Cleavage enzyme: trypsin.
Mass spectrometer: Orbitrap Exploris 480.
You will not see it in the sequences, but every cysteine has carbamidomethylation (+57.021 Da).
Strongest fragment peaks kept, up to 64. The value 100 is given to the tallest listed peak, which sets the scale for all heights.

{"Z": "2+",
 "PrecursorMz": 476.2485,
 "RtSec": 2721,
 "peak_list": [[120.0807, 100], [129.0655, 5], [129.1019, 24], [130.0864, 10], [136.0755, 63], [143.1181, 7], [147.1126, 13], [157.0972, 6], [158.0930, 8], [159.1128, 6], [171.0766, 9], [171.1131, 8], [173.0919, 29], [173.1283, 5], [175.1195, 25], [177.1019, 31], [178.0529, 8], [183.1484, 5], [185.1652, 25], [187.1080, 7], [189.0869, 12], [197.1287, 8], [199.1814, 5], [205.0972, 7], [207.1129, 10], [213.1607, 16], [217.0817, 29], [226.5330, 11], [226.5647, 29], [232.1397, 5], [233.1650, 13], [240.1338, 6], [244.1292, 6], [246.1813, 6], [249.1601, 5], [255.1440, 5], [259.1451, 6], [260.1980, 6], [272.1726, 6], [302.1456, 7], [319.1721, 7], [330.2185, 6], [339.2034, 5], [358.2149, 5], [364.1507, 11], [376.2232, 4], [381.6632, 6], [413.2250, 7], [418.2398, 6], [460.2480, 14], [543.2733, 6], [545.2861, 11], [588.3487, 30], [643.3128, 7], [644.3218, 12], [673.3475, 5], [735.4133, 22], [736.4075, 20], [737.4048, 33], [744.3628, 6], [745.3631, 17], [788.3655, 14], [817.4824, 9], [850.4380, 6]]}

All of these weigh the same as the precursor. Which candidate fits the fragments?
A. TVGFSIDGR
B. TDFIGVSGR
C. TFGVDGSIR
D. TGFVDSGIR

Select B (TDFIGVSGR). Totals of matched b and y ions: 4 for A, 9 for B, 2 for C and 2 for D.

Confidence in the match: 99%
Explained peaks:
ion	m/z
Imm-F	120.0807
y1-NH3	158.0930
y1	175.1195
a2	189.0869
b2	217.0817
y2	232.1397
internal GVS	244.1292
y3-NH3	302.1456
y3	319.1721
b3	364.1507
y4	418.2398
y6	588.3487
y7	735.4133
y8	850.4380